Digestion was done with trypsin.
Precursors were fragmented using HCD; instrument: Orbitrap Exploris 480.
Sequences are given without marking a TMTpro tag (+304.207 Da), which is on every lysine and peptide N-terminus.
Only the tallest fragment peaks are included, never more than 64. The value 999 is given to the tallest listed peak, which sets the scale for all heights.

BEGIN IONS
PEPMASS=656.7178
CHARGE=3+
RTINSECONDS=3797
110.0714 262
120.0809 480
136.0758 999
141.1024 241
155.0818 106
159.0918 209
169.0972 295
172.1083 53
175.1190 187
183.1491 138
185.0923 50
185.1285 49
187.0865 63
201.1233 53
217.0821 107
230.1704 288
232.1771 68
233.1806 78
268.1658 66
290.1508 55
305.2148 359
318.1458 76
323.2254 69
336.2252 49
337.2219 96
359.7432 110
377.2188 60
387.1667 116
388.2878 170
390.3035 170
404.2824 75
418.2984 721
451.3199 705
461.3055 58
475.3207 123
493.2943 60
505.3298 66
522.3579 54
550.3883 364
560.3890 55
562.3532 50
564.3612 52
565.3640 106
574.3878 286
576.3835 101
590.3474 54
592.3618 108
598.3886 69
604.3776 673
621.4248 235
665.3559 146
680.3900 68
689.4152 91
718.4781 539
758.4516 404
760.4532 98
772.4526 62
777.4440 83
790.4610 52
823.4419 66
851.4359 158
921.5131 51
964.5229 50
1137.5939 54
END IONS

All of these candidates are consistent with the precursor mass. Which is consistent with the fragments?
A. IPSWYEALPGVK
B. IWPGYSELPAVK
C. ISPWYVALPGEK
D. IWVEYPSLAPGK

Which one? B, IWPGYSELPAVK.

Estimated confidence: 0.99
Explained peaks: 136.0758 = Y immonium, 141.1024 = int. PA-CO, 155.0818 = int. PG, 159.0918 = W immonium, 169.0972 = int. PA, 217.0821 = int. SE, 268.1658 = int. PAV, 305.2148 = whole tag, 318.1458 = int. PGY, 359.7432 = y4(2+), 390.3035 = a1, 418.2984 = b1, 451.3199 = y1, 550.3883 = y2, 576.3835 = a2, 604.3776 = b2, 621.4248 = y3, 718.4781 = y4, 758.4516 = b4, 921.5131 = b5, 1137.5939 = b7